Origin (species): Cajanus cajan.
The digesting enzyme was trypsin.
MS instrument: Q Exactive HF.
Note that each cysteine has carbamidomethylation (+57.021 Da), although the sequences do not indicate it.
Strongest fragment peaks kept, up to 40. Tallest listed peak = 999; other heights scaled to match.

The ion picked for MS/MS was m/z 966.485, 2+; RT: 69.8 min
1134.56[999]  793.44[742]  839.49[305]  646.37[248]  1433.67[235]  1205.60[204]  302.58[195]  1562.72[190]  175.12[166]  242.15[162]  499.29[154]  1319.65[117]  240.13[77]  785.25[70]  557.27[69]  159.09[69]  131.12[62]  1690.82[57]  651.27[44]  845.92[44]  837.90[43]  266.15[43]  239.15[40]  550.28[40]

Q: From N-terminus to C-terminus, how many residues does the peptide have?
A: Number of residues: 16.

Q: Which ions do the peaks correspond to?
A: y1 = 175.12 | y5 = 646.37 | y6 = 793.44 | y9 = 1134.56 | y10 = 1205.60 | y11 = 1319.65 | y13 = 1562.72 | y14 = 1690.82 | y14^2 = 845.92 | b2 = 242.15 | b4 = 499.29

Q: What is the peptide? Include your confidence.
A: IQKENNAPEDFPNFIR (confident)

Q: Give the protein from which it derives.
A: peptidylprolyl isomerase (KK1_034970, A0A151RM63), residues 97 to 112.